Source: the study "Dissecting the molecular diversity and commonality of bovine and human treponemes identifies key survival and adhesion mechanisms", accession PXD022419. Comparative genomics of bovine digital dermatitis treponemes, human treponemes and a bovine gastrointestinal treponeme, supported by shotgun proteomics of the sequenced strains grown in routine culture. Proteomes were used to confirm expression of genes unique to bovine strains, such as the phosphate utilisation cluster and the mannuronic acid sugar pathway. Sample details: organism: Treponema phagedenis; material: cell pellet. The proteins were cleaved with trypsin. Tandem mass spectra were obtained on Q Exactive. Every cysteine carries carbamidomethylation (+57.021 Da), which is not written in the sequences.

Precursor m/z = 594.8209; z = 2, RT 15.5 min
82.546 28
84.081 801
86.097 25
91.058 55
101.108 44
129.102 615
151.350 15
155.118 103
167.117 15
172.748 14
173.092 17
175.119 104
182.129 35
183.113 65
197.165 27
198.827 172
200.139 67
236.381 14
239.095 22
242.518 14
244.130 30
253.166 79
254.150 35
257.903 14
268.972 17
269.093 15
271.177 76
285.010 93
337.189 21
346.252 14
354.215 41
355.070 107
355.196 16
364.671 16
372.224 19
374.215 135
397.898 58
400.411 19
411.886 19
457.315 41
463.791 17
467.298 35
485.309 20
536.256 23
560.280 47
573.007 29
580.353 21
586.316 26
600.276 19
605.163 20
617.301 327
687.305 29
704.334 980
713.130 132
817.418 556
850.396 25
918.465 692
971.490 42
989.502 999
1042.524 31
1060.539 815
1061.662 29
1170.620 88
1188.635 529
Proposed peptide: KAATLSGGEAQR
Confidence: 99%
Modified residues: none | Calculated mass: 1187.6258 Da | Precursor mass error: +1.2 ppm | Explained intensity: 78% | Bond coverage: 9 of 11 | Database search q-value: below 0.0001 | Observed mass: 1187.627 Da | Order not fixed by the main ion series: G8-E9, A10-Q11
Peak labels: 84.081 -> imm K-NH3, 86.097 -> imm L/I, 101.108 -> a1, 173.092 -> internal-AT, 175.119 -> y1, 182.129 -> b2-H2O, 183.113 -> b2-NH3, 200.139 -> b2, 244.130 -> internal-AAT, 253.166 -> b3-H2O, 254.150 -> b3-NH3, 271.177 -> b3, 354.215 -> b4-H2O, 355.196 -> b4-NH3, 372.224 -> b4, 374.215 -> y3, 457.315 -> a5, 467.298 -> b5-H2O, 485.309 -> b5, 560.280 -> y5, 600.276 -> y6-NH3, 617.301 -> y6, 687.305 -> y7-NH3, 704.334 -> y7, 817.418 -> y8, 918.465 -> y9, 971.490 -> y10-H2O, 989.502 -> y10, 1042.524 -> y11-H2O, 1060.539 -> y11, 1188.635 -> p